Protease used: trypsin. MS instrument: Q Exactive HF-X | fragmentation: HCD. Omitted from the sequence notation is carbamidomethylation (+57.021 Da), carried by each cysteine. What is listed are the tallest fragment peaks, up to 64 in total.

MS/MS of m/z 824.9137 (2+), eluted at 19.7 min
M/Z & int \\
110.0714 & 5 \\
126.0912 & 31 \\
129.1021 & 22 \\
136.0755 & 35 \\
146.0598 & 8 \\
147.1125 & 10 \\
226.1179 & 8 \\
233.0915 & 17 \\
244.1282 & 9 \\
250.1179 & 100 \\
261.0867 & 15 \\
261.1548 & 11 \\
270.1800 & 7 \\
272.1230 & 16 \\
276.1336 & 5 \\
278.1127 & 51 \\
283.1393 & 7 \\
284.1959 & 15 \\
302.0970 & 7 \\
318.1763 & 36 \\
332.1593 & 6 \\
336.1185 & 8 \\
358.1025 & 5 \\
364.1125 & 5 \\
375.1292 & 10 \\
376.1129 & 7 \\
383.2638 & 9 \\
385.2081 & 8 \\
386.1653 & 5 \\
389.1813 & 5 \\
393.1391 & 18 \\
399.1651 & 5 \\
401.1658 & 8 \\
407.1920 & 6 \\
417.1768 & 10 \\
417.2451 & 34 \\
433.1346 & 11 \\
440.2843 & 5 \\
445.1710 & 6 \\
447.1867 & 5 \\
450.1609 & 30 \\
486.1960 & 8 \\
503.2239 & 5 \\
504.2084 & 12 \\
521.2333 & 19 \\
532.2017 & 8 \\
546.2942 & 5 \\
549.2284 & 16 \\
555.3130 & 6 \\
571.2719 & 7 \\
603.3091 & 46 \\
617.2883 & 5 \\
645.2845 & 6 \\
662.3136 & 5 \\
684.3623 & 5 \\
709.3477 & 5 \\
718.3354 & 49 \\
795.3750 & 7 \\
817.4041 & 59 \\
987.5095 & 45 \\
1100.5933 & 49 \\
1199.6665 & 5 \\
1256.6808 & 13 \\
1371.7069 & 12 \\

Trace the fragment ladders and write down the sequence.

The neutral mass calculated from the precursor m/z 824.9137 and charge 2+ is 1647.813 Da.

y ladder from the C-terminus, baseline water + proton = 19.018:
y1 147.1125: +128.0947 = K
y2 261.1548: +114.0423 = N
y3 318.1763: +57.0215 = G
y4 417.2451: +99.0688 = V
y(n) 603.3091: +186.0640 = possibly W, or A + D, or E + G
y(n) 718.3354: +115.0263 = D
y(n) 817.4041: +99.0687 = V
y(n) 987.5095: +170.1054 = possibly A + V, or G + L/I
y(n) 1100.5933: +113.0838 = L/I
y(n) 1199.6665: +99.0732 = V
y(n) 1256.6808: +57.0143 = G
y(n) 1371.7069: +115.0261 = D
Between the last y ion and the whole peptide (MH+): 277.11 = possibly N + Y

b ions, from the N-terminus, starting at a proton (1.007):
b2 278.1127: +277.1054 = possibly N + Y
b3 393.1391: +115.0264 = D
b4 450.1609: +57.0218 = G
b5 549.2284: +99.0675 = V
b6 662.3136: +113.0852 = L/I

From these steps alone: [gap 277.1054]DGVL[gap 170.1054]VD[gap 186.0640]VGNK. Leu and Ile weigh the same, so both are written L.

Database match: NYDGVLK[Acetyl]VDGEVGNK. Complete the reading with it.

Gap 277.1054 -> NY (277.106)
Gap 170.1054 -> K[Acetyl] (170.106)
Gap 186.0640 -> GE (186.064)
Its calculated mass is 1647.810 Da, and the precursor gives 1647.813.

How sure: 0.99
Peak identities:
mz,ion
147.1125,y1
261.1548,y2
318.1763,y3
417.2451,y4
603.3091,y6
718.3354,y7
817.4041,y8
987.5095,y9
1100.5933,y10
1199.6665,y11
1256.6808,y12
1371.7069,y13
278.1127,b2
393.1391,b3
450.1609,b4
549.2284,b5
662.3136,b6
129.1021,y1-H2O
244.1282,y2-NH3
261.0867,b2-NH3
375.1292,b3-H2O
376.1129,b3-NH3
433.1346,b4-NH3
532.2017,b5-NH3
645.2845,b6-NH3
250.1179,a2
521.2333,a5
270.1800,int(K[Acetyl]V)
272.1230,int(DGV)
284.1959,int(LK[Acetyl])
302.0970,int(DGE)
336.1185,int(YDG)
383.2638,int(VLK[Acetyl])
385.2081,int(K[Acetyl]VD)
401.1658,int(VDGE)
440.2843,int(GVLK[Acetyl])
126.0912,Imm-K(ac)-NH3
136.0755,Imm-Y